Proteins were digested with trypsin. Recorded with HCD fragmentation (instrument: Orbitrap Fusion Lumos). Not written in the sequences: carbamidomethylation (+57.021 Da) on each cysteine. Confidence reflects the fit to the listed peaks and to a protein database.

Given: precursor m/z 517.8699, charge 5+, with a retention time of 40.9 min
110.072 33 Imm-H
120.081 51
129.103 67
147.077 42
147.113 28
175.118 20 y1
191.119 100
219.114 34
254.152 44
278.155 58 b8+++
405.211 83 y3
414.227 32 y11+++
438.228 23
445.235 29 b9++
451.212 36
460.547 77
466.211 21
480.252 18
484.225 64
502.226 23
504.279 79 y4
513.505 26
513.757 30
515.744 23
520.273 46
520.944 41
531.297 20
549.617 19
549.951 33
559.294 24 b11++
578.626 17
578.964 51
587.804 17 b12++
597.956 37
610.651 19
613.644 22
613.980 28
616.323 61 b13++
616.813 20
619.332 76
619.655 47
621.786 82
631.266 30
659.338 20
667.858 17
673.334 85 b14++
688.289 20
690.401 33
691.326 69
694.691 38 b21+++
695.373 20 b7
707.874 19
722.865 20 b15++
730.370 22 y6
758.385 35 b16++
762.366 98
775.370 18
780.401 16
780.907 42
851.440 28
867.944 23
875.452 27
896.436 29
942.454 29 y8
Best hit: ARAPELGHGVEGGNVAKPDPEVTER (high, 99%)
Formula: C109H177N35O38
Theoretical neutral mass: 2584.2994 Da
Error: +5.3 ppm
Share of listed intensity explained: 28%
Bond coverage: 14 of 24